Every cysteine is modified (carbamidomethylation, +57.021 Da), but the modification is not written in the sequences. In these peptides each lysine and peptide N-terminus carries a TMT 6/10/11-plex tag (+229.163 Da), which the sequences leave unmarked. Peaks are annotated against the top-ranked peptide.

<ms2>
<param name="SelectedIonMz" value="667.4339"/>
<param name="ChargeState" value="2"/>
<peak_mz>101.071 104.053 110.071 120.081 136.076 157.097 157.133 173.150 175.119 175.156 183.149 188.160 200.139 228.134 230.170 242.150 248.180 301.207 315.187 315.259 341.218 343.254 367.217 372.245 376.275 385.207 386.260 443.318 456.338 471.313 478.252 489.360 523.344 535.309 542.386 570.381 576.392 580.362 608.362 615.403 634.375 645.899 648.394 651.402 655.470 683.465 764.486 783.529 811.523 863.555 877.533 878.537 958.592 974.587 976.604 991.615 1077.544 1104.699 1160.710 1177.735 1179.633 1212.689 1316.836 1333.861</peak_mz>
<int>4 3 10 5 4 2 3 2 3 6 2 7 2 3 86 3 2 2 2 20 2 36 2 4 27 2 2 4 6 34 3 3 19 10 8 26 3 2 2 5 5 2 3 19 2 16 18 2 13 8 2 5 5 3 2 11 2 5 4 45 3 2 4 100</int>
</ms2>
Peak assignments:
376.275: y1
523.344: y2
651.402: y3
764.486: y4
863.555: y5
991.615: y6
343.254: b1
471.313: b2
570.381: b3
683.465: b4
811.523: b5
958.592: b6
634.375: y3-NH3
974.587: y6-NH3
315.259: a1
443.318: a2
542.386: a3
655.470: a4
783.529: a5
1333.861: p
200.139: internal QV-CO
228.134: internal QV
242.150: internal IQ
341.218: internal QVI
101.071: imm. Q
120.081: imm. F
230.170: intact tag
ID: LQVIQFK (99%)
PTMs: only the fixed ones; Molecular formula: C58[13C]8H110N12[15N]2O14; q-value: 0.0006; Species: Homo sapiens; Precursor neutral mass: 1332.853 Da; Residues the ladder does not order: none

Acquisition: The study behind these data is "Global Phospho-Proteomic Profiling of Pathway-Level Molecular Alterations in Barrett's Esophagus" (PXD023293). Organism of origin: Homo sapiens. Sample details: material: esophageal biopsy; multiplexed: Barrett's esophagus, paired adjacent normal and non-Barrett's control biopsies. Proteins were subjected to digestion with trypsin. The instrument in this experiment was Q Exactive HF-X. Fragments with a clear isotope pattern were recalculated as singly charged ions.